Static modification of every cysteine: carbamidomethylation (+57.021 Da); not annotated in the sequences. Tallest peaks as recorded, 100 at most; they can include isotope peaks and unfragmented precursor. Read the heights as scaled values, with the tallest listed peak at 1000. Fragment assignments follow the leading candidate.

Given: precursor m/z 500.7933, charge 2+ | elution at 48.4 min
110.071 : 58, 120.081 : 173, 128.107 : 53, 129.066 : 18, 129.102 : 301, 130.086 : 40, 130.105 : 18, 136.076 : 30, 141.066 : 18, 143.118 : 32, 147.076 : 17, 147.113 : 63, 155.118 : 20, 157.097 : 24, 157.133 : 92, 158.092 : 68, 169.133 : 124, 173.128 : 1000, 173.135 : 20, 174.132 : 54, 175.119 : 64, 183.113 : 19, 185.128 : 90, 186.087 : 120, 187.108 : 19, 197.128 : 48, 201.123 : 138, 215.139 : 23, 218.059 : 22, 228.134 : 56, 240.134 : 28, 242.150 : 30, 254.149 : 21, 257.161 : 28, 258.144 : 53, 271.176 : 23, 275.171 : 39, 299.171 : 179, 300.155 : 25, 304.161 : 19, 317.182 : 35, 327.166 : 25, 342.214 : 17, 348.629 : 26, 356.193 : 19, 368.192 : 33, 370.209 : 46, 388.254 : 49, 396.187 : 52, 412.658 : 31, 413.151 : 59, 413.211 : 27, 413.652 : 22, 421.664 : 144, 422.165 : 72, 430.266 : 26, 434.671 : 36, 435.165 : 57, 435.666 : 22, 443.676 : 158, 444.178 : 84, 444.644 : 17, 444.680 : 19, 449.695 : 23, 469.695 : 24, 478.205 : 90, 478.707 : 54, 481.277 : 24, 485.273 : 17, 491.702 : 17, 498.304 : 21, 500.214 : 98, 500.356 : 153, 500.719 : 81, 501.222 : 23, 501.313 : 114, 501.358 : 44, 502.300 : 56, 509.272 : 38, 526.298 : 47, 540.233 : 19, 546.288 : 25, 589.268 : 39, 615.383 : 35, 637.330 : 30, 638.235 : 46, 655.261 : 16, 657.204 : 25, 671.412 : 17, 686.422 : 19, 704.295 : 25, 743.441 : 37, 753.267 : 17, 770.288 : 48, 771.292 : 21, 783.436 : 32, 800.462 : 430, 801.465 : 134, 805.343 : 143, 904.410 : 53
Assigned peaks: 147.113 y1 | 275.171 y2 | 388.254 y3 | 615.383 y5 | 686.422 y6 | 743.441 y7 | 800.462 y8 | 201.123 b2 | 258.144 b3 | 129.102 y1-H2O | 130.086 y1-NH3 | 257.161 y2-H2O | 485.273 y4-NH3 | 783.436 y8-NH3 | 183.113 b2-H2O | 240.134 b3-H2O | 368.192 b5-H2O | 481.277 b6-H2O | 173.128 a2 | 186.087 internal-GGA | 242.150 internal-GAL | 299.171 internal-ALN | 356.193 internal-NLQ | 130.105 y1-H2O 13C | 174.132 a2 13C | 801.465 y8 13C
Candidate peptides: {"TVGGALNLQK": 0.99}
Backbone bonds with an ion: 7 of 9; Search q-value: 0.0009; From protein: Retinol-binding protein 3 (RBP3, P12661); Protein positions: 259-268; Protein's organism: Bos taurus; Measured neutral mass: 999.572 Da; Stretches of unproven order: T1-V2, L6-N7

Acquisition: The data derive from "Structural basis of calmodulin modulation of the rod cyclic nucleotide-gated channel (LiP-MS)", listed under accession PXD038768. Sample: Bos taurus. Sample conditions: material: rod outer segment membranes. Proteolysis was carried out with trypsin. The instrument in this experiment was Orbitrap Exploris 480; ions were fragmented by HCD.